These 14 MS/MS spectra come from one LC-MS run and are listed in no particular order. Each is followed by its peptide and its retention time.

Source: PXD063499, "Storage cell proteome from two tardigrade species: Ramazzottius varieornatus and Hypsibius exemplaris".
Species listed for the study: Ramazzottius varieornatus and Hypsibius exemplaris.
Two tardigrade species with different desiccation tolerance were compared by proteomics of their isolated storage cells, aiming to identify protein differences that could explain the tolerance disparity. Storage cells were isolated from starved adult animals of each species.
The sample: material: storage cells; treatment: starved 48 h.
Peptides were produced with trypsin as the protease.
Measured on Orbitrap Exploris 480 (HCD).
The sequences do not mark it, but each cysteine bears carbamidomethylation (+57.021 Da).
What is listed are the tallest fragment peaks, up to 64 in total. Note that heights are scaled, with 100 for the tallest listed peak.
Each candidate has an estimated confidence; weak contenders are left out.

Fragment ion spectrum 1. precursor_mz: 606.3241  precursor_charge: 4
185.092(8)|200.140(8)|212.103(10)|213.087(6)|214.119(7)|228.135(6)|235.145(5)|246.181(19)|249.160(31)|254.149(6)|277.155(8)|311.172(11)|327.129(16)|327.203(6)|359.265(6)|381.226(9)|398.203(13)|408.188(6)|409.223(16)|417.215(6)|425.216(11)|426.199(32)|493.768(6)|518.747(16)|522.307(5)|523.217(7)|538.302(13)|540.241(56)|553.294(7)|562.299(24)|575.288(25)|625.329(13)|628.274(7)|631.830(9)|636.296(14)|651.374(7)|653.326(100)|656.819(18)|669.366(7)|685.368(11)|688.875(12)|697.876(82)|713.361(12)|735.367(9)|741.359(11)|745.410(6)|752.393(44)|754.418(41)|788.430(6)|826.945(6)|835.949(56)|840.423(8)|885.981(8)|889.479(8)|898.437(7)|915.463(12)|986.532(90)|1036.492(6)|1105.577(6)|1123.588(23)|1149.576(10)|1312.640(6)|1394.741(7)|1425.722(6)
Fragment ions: a(2) at 185.092, internal-NI-CO at 200.140, internal-PN at 212.103, b(2) at 213.087, internal-NV at 214.119, internal-NI at 228.135, y(2) at 246.181, internal-YI-CO at 249.160, internal-YI at 277.155, internal-PNV at 311.172, b(3) at 327.129, internal-VNI at 327.203, y(3) at 359.265, a(4) at 398.203, b(4)-H2O at 408.188, internal-GTIH at 409.223, internal-PNVN at 425.216, b(4) at 426.199, y(8) 2+ at 493.768, b(5)-NH3 at 523.217, internal-PNVNI at 538.302, b(5) at 540.241, y(9)-H2O 2+ at 553.294, y(9) 2+ at 562.299, a(6) at 625.329, internal-PTHYE at 628.274, b(6)-NH3 at 636.296, y(5) at 651.374, b(6) at 653.326, y(11) 2+ at 669.366, y(12)-H2O 2+ at 688.875, y(12) 2+ at 697.876, b(7)-NH3 at 735.367, internal-PTHYEI at 741.359, y(13)-H2O 2+ at 745.410, b(7) at 752.393, y(13) 2+ at 754.418, y(6) at 788.430, y(14)-H2O 2+ at 826.945, y(14) 2+ at 835.949, y(7) at 889.479, b(8)-NH3 at 898.437, b(8) at 915.463, y(8) at 986.532, y(9)-H2O at 1105.577, y(9) at 1123.588, y(12) at 1394.741
Match: DPNVNIVYIGTIHPTHYEIVK
Confidence: 99%
tR = 85.2 min

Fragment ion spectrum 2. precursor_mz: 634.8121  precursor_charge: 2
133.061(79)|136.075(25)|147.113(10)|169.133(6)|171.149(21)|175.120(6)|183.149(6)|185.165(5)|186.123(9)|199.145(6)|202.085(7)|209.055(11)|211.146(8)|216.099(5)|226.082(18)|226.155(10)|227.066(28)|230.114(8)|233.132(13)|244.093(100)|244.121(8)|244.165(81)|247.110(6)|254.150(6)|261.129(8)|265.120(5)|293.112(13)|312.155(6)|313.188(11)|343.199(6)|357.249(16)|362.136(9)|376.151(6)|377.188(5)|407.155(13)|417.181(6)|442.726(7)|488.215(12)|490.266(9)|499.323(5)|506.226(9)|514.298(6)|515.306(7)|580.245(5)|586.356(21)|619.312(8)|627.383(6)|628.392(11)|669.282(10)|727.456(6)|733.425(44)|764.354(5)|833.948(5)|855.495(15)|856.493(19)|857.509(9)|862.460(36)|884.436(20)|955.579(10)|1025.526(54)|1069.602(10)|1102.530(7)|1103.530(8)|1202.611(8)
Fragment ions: imm Y at 136.075, y(1) at 147.113, internal-LP-CO at 183.149, internal-LP at 211.146, a(2) at 216.099, b(2)-H2O at 226.082, y(2)-H2O at 226.155, b(2)-NH3 at 227.066, internal-SAA at 230.114, b(2) at 244.093, y(2) at 244.165, internal-YE-CO at 265.120, internal-YE at 293.112, internal-SAAL at 343.199, y(3) at 357.249, b(3) at 407.155, y(5) at 499.323, y(6) at 586.356, y(7) at 733.425, y(8) at 862.460, y(9) at 1025.526
Match: DQYEFSAALPK
Confidence: 99%
tR = 80.7 min

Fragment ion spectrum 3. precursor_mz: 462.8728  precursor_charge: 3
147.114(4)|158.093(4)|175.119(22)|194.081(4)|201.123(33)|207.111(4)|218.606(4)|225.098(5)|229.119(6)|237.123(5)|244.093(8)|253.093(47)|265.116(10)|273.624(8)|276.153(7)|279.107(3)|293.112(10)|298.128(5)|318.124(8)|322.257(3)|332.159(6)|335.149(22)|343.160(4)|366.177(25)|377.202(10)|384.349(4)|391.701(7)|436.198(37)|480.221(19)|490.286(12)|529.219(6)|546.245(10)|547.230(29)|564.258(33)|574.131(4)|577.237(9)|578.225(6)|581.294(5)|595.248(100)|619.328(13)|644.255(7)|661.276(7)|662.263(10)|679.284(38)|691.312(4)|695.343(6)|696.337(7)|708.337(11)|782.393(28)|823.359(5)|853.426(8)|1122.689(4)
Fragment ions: y(1)-NH3 at 158.093, y(1) at 175.119, internal-DL-CO at 201.123, a(2) at 225.098, internal-DL at 229.119, internal-DQ at 244.093, b(2) at 253.093, y(4)-H2O 2+ at 273.624, b(5) 2+ at 298.128, y(2)-NH3 at 318.124, y(2) at 335.149, internal-LND at 343.160, b(3) at 366.177, y(3) at 436.198, b(4) at 480.221, y(4)-H2O at 546.245, y(4)-NH3 at 547.230, y(4) at 564.258, b(5)-H2O at 577.237, b(5)-NH3 at 578.225, b(5) at 595.248, y(5)-H2O at 661.276, y(5)-NH3 at 662.263, y(5) at 679.284, b(6)-NH3 at 691.312, b(6) at 708.337, b(7) at 823.359
Match: DHLNDLDQTCR
Confidence: 99%
tR = 38.3 min

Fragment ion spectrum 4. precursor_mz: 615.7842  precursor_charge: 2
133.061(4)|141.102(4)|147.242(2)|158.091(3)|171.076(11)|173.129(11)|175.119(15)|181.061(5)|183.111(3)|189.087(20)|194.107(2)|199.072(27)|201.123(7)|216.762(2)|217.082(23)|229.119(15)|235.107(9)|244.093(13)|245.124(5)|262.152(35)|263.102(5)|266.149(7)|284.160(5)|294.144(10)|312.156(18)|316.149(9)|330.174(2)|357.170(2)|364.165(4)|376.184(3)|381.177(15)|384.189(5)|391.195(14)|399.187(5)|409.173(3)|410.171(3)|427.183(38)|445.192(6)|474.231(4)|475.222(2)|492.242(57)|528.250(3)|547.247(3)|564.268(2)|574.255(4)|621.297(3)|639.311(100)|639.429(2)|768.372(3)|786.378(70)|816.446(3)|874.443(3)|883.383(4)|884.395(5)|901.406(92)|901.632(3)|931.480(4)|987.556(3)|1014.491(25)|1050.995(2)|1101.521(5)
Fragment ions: y(1)-NH3 at 158.091, internal-SL-CO at 173.129, y(1) at 175.119, internal-SL-H2O at 183.111, a(2) at 189.087, b(2)-H2O at 199.072, internal-SL at 201.123, b(2) at 217.082, internal-LD at 229.119, internal-DF-CO at 235.107, y(2)-NH3 at 245.124, y(2) at 262.152, internal-DF at 263.102, b(3)-H2O at 312.156, internal-SLD at 316.149, internal-LDF at 376.184, y(3) at 391.195, internal-DFF at 410.171, b(4)-H2O at 427.183, b(4) at 445.192, y(4)-H2O at 474.231, y(4) at 492.242, b(5)-H2O at 574.255, y(5)-H2O at 621.297, y(5) at 639.311, y(6)-H2O at 768.372, y(6) at 786.378, y(7) at 901.406, y(8) at 1014.491, y(9) at 1101.521
Match: ESLDFFTESR
Confidence: 99%
tR = 87.0 min

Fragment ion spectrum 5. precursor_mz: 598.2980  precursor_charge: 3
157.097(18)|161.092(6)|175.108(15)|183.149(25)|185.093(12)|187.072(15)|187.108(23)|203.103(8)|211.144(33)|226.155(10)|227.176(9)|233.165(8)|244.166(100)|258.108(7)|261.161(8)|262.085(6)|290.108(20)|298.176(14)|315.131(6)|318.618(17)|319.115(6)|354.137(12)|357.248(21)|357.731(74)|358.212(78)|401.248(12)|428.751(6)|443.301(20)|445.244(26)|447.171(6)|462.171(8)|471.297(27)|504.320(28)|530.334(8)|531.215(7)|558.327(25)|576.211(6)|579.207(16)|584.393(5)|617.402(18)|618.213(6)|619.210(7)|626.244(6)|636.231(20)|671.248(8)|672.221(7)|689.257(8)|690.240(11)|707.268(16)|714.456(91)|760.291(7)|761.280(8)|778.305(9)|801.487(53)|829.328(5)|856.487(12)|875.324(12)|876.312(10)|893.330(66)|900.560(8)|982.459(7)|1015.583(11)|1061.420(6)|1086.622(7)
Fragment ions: a(2) at 175.108, internal-PI-CO at 183.149, b(2)-H2O at 185.093, internal-AD at 187.072, internal-VS at 187.108, b(2) at 203.103, internal-PI at 211.144, y(2)-H2O at 226.155, internal-IF-CO at 233.165, y(2) at 244.166, internal-AAD at 258.108, internal-IF at 261.161, internal-NM[Oxidation] at 262.085, internal-SPI at 298.176, internal-GAAD at 315.131, y(3) at 357.248, y(6) 2+ at 357.731, internal-PIF at 358.212, y(7) 2+ at 401.248, internal-SPIF at 445.244, internal-PIFI at 471.297, y(4) at 504.320, b(5) at 579.207, y(5) at 617.402, b(6)-NH3 at 619.210, b(6) at 636.231, b(7)-H2O at 689.257, b(7)-NH3 at 690.240, b(7) at 707.268, y(6) at 714.456, b(8)-H2O at 760.291, b(8)-NH3 at 761.280, b(8) at 778.305, y(7) at 801.487, b(9)-CH4SO at 829.328, b(9)-H2O at 875.324, b(9)-NH3 at 876.312, b(9) at 893.330, y(8) at 900.560, y(9) at 1015.583, b(11)-H2O at 1061.420, y(10) at 1086.622
Match: TTDNM[Oxidation]GAADVSPIFIPK
Confidence: 99%
tR = 83.2 min

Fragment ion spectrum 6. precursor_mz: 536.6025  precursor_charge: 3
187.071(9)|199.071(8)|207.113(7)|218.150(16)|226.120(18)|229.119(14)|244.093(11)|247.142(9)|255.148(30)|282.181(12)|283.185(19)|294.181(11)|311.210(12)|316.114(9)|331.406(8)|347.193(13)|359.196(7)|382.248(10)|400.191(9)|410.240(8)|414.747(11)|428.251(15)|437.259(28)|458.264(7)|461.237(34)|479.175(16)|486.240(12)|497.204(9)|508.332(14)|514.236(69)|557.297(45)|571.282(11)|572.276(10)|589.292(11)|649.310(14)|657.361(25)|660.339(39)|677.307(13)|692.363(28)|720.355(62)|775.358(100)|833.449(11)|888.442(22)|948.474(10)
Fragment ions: internal-AD at 187.071, y(2) at 218.150, internal-LD at 229.119, internal-NE at 244.093, internal-ADE at 316.114, y(3) at 347.193, b(4)-H2O at 410.240, b(4) at 428.251, y(4) at 461.237, internal-ADEY at 479.175, b(5) at 557.297, y(5)-H2O at 571.282, y(5)-NH3 at 572.276, y(5) at 589.292, y(6) at 660.339, a(6) at 692.363, b(6) at 720.355, y(7) at 775.358, b(7) at 833.449, y(8) at 888.442, b(8) at 948.474
Match: KIADEYLDAQNEAK
Confidence: 99%
tR = 48.5 min

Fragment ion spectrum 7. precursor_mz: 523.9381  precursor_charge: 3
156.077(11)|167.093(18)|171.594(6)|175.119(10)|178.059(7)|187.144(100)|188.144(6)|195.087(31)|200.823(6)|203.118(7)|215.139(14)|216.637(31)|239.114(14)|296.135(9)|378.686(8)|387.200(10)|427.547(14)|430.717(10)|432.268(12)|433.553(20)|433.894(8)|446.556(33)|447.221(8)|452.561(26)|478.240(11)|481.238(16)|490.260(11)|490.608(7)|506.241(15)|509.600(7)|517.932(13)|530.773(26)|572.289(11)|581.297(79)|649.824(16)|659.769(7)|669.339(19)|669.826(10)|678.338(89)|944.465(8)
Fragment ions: internal-GH-CO at 167.093, y(1) at 175.119, a(2) at 187.144, internal-GH at 195.087, b(2) at 215.139, y(3) 2+ at 216.637, internal-HT at 239.114, internal-GHT at 296.135, y(6)-NH3 2+ at 378.686, y(6) 2+ at 387.200, y(7) 2+ at 430.717, y(3) at 432.268, y(11) 3+ at 433.553, y(12) 3+ at 452.561, y(8) 2+ at 481.238, p-H2O 3+ at 517.932, y(9) 2+ at 530.773, y(10)-H2O 2+ at 572.289, y(10) 2+ at 581.297, y(11) 2+ at 649.824, y(12)-H2O 2+ at 669.339, y(12)-NH3 2+ at 669.826, y(12) 2+ at 678.338
Match: TIGHTVTSPEDTRR
Confidence: 99%
tR = 23.7 min

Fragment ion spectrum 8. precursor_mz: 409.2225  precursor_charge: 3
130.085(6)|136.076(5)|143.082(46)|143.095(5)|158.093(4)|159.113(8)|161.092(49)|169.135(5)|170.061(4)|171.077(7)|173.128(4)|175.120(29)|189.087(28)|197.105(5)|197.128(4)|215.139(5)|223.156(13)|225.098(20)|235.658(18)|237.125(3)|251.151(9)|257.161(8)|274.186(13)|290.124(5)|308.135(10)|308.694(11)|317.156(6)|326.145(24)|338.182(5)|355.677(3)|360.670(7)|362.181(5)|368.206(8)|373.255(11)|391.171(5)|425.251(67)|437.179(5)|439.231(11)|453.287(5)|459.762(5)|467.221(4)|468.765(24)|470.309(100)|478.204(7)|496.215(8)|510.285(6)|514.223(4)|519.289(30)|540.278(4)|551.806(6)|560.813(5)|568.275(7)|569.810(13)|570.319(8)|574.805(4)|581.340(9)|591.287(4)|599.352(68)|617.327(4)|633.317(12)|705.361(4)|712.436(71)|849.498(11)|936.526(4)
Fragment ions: y(1)-NH3 at 158.093, a(2) at 161.092, internal-PV-CO at 169.135, b(2)-H2O at 171.077, y(1) at 175.120, b(2) at 189.087, internal-SH-CO at 197.105, internal-PV at 197.128, internal-HI-CO at 223.156, internal-SH at 225.098, y(4) 2+ at 235.658, internal-HI at 251.151, y(2)-NH3 at 257.161, y(2) at 274.186, internal-TSH-H2O at 308.135, internal-TSH at 326.145, internal-SHI at 338.182, y(3) at 373.255, y(7) 2+ at 425.251, internal-TSHI at 439.231, y(4)-NH3 at 453.287, y(8)-H2O 2+ at 459.762, internal-SHIE at 467.221, y(8) 2+ at 468.765, y(4) at 470.309, b(5)-H2O at 496.215, y(9)-H2O 2+ at 510.285, b(5) at 514.223, y(9) 2+ at 519.289, y(10)-H2O 2+ at 560.813, y(10) 2+ at 569.810, y(5)-H2O at 581.340, y(5) at 599.352, y(6) at 712.436, y(7) at 849.498, y(8) at 936.526
Match: STTSHIEPVVR
Confidence: 99%
tR = 30.1 min

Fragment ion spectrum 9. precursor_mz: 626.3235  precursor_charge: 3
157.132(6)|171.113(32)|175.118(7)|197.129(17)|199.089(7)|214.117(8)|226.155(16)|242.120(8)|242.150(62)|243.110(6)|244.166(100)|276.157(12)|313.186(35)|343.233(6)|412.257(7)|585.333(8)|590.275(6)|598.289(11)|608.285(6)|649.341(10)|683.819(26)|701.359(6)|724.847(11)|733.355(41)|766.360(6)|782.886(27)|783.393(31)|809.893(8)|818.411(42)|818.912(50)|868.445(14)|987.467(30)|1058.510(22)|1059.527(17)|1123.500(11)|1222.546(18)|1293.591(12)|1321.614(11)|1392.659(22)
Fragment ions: internal-AV at 171.113, internal-VP at 197.129, internal-VN at 214.117, y(2)-H2O at 226.155, b(3) at 242.150, internal-AGN at 243.110, y(2) at 244.166, b(4) at 313.186, y(3) at 343.233, b(5) at 412.257, y(6) at 585.333, y(12) 2+ at 598.289, y(14) 2+ at 683.819, y(15)-NH3 2+ at 724.847, y(15) 2+ at 733.355, y(16) 2+ at 782.886, y(16) 2+ 13C at 783.393, y(17)-NH3 2+ at 809.893, y(17) 2+ at 818.411, y(17) 2+ 13C at 818.912, y(10) at 987.467, y(11) at 1058.510
Match: AAVAVVNGHAGTEDAGNVPK
Confidence: 99%
tR = 40.8 min

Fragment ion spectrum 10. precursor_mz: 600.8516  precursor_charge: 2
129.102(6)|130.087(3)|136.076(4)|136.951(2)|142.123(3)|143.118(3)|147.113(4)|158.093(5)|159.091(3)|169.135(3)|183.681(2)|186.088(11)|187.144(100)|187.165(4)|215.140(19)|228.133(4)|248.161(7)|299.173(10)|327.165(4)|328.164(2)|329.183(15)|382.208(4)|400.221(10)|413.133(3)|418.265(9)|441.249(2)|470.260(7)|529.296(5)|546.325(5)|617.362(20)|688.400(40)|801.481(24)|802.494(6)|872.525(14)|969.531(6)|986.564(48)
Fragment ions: y(1)-H2O at 129.102, y(1)-NH3 at 130.087, y(1) at 147.113, internal-NA-CO at 158.093, internal-NA at 186.088, a(2) at 187.144, b(2) at 215.140, internal-IN at 228.133, y(2) at 248.161, internal-INA at 299.173, internal-AAQG at 328.164, b(3) at 329.183, b(4)-H2O at 382.208, b(4) at 400.221, y(4) at 418.265, y(5)-NH3 at 529.296, y(5) at 546.325, y(6) at 617.362, y(7) at 688.400, y(8) at 801.481, y(9) at 872.525, y(10)-NH3 at 969.531, y(10) at 986.564
Match: TINALAAQGLTK
Confidence: 99%
tR = 60.5 min

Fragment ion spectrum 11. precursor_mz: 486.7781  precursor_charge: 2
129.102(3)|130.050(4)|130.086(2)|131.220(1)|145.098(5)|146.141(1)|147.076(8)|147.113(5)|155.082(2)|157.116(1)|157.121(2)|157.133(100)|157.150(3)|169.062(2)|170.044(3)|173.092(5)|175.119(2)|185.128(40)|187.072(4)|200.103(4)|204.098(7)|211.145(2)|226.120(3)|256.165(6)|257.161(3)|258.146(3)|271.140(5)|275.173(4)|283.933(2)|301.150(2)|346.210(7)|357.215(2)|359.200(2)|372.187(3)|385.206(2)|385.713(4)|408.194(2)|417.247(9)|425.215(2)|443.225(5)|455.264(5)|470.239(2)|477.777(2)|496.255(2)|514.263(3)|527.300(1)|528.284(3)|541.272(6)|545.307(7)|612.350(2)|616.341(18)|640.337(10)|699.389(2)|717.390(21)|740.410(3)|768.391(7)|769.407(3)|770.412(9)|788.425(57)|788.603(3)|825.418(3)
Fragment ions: y(1)-H2O at 129.102, y(1)-NH3 at 130.086, internal-AT-CO at 145.098, y(1) at 147.113, internal-AT-H2O at 155.082, a(2) at 157.133, internal-AT at 173.092, b(2) at 185.128, internal-AQ at 200.103, b(3) at 256.165, y(2)-H2O at 257.161, y(2)-NH3 at 258.146, internal-AQA at 271.140, y(2) at 275.173, internal-TAQ at 301.150, y(3) at 346.210, b(4) at 357.215, y(7) 2+ at 359.200, internal-ATAQ at 372.187, y(8)-H2O 2+ at 385.713, y(4) at 417.247, p-H2O 2+ at 477.777, y(5)-NH3 at 528.284, y(5) at 545.307, y(6) at 616.341, y(7)-H2O at 699.389, y(7) at 717.390, y(8)-H2O at 770.412, y(8) at 788.425
Match: AIATAQAAQK
Confidence: 99%
tR = 18.3 min

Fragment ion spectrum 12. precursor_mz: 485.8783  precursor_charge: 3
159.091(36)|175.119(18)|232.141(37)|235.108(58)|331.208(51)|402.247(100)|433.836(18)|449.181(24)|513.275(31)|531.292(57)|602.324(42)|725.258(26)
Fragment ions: imm W at 159.091, y(1) at 175.119, y(2) at 232.141, a(2) at 235.108, y(3) at 331.208, y(4) at 402.247, b(3) at 449.181, y(5)-H2O at 513.275, y(5) at 531.292, y(6) at 602.324, b(5) at 725.258
Match: DFWM[Oxidation]EEAEAVGR
Confidence: 99%
tR = 96.6 min

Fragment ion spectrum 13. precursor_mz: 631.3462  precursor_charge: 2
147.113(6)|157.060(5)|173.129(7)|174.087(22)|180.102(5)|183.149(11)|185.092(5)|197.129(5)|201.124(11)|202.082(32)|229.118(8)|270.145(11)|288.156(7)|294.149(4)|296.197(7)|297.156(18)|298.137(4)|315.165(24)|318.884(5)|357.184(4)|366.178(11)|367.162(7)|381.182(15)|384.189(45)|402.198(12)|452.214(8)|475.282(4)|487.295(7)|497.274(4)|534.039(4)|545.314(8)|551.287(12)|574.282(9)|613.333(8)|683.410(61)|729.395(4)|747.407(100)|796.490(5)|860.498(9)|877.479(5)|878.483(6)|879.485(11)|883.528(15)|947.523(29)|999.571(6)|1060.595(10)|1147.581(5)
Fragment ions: y(1) at 147.113, internal-SL-CO at 173.129, a(2) at 174.087, internal-PV at 197.129, internal-SL at 201.124, b(2) at 202.082, internal-SLS-H2O at 270.145, internal-SLS at 288.156, y(2) at 294.149, internal-PVV at 296.197, b(3)-H2O at 297.156, b(3)-NH3 at 298.137, b(3) at 315.165, y(3) at 381.182, b(4)-H2O at 384.189, b(4) at 402.198, y(4) at 452.214, b(5)-H2O at 497.274, y(5) at 551.287, y(7)-CH4SO at 683.410, y(7)-H2O at 729.395, y(7) at 747.407, y(8)-CH4SO at 796.490, y(8) at 860.498, y(9)-CH4SO at 883.528, y(9) at 947.523, y(10) at 1060.595
Match: NSLSIPVVASM[Oxidation]K
Confidence: 99%
tR = 66.6 min

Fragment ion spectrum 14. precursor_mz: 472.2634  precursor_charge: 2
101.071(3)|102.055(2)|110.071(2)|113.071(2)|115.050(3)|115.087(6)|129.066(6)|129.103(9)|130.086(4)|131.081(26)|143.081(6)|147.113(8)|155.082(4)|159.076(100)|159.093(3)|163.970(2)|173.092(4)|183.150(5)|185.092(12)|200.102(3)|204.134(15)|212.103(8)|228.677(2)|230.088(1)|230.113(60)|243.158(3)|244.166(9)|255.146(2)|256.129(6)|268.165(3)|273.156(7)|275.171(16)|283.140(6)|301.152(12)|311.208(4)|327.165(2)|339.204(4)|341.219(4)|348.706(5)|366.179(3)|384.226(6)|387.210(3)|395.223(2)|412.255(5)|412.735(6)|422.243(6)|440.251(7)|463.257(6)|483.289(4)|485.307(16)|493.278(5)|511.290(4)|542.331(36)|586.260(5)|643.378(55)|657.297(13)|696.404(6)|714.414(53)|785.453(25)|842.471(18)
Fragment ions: internal-GA-CO at 101.071, internal-AA-CO at 115.087, internal-GA at 129.066, y(1)-H2O at 129.103, y(1)-NH3 at 130.086, a(2) at 131.081, internal-AA at 143.081, y(1) at 147.113, internal-GP at 155.082, b(2) at 159.076, internal-AT at 173.092, internal-GAA at 200.102, y(2) at 204.134, b(3)-H2O at 212.103, b(3) at 230.113, y(5) 2+ at 243.158, internal-TGP at 256.129, internal-GPL at 268.165, a(4) at 273.156, y(3) at 275.171, b(4)-H2O at 283.140, b(4) at 301.152, internal-ATGP at 327.165, internal-GPLA at 339.204, y(8)-H2O 2+ at 348.706, y(9)-H2O 2+ at 384.226, y(10)-H2O 2+ at 412.735, p-H2O 2+ at 463.257, y(5) at 485.307, y(6) at 542.331, y(7) at 643.378, y(8)-H2O at 696.404, y(8) at 714.414, y(9) at 785.453, y(10) at 842.471
Match: TGAATGPLAGK
Confidence: 99%
tR = 28.4 min